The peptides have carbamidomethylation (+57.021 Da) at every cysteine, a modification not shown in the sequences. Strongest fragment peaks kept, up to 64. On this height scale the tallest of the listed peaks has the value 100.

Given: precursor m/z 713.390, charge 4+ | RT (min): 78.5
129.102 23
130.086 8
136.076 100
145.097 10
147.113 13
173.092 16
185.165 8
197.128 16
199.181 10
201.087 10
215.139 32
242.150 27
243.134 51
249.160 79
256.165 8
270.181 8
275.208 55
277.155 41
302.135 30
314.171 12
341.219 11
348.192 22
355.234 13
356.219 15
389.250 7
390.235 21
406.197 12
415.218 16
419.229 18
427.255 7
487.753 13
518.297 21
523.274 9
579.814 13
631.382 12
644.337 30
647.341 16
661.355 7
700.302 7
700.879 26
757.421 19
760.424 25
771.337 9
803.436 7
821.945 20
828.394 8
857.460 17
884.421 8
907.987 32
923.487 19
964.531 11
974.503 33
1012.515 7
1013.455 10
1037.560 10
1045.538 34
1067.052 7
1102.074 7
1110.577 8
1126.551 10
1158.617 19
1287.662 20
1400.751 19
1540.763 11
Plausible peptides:
  YLAAVLEYLTAEILELAGNAARDN(deam)KK (high)
Modified residues: deamidation on N24
Calculated mass: 2849.5175 Da
What each peak is: {"y1 +K": 147.113, "y2 +K": 275.208, "y3 +N(deam)": 390.235, "y7": 803.436, "y9 +GN": 974.503, "y9^2+": 487.753, "y10 +A": 1045.538, "y10^2+": 523.274, "y11 +L": 1158.617, "y11^2+": 579.814, "y12 +E": 1287.662, "y12^2+": 644.337, "y13 +L": 1400.751, "y13^2+": 700.879, "y14^2+ +I": 757.421, "y15^2+ +E": 821.945, "y16^2+ +A": 857.460, "y17^2+ +T": 907.987, "y18^2+ +L": 964.531, "y20^2+ +EY": 1110.577, "b2 +YL": 277.155, "b3 +A": 348.192, "b4 +A": 419.229, "b5 +V": 518.297, "b6 +L": 631.382, "b7 +E": 760.424, "b8 +Y": 923.487, "y1-18": 129.102, "y1-17": 130.086, "y20-17^2+": 1102.074, "a2": 249.160, "internal TA-28": 145.097, "internal TA": 173.092, "internal LT-18": 197.128, "internal AE": 201.087, "internal LT": 215.139, "internal AAV": 242.150, "internal LE": 243.134, "internal LAA": 256.165, "internal TAE": 302.135, "internal AEI": 314.171, "internal LAAV": 355.234, "internal EIL": 356.219, "internal LEY": 406.197, "internal LTAE": 415.218, "internal AEIL": 427.255, "imm Y": 136.076}

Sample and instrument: In terms of species, the sample is from Homo sapiens. Recorded for this sample: clinical group: histologically normal; time: adult; material: natural killer cells; extract: basic reversed-phase peptide fractionation; method: basic reversed-phase fractionation, LTQ Orbitrap Elite; fraction: 19. Dissociation method: HCD.